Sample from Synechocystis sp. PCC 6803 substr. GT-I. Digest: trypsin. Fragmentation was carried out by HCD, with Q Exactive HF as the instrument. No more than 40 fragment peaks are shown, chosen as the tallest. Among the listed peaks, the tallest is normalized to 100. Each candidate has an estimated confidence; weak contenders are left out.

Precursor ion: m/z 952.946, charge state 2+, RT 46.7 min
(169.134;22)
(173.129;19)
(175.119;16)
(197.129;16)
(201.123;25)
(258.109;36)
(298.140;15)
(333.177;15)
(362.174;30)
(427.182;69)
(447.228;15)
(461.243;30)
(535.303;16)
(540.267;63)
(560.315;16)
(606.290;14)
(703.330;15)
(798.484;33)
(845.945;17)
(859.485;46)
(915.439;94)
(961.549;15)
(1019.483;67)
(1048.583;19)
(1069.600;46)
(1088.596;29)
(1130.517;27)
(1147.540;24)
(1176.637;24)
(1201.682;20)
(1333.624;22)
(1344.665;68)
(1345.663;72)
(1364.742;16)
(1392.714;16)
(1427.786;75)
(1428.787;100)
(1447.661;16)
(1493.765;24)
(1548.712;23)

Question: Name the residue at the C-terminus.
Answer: Lysine (K).

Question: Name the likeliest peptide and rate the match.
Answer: GAEVTNWQGLQDC(+57.02)LADK
Reliability: near certain, 99%

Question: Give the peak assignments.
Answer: 333.177: y3, 606.290: y5, 1019.483: y9, 1147.540: y10, 1333.624: y11, 1447.661: y12, 1548.712: y13, 258.109: b3, 1130.517: y10-NH3
Probable co-eluting peptide: LTPVTTDGASYPTQLIAR (2+, m/z 952.51): 175.119: y1, 798.484: y7, 961.549: y8, 1048.583: y9, 1176.637: y11, 1392.714: y13, 1493.765: y14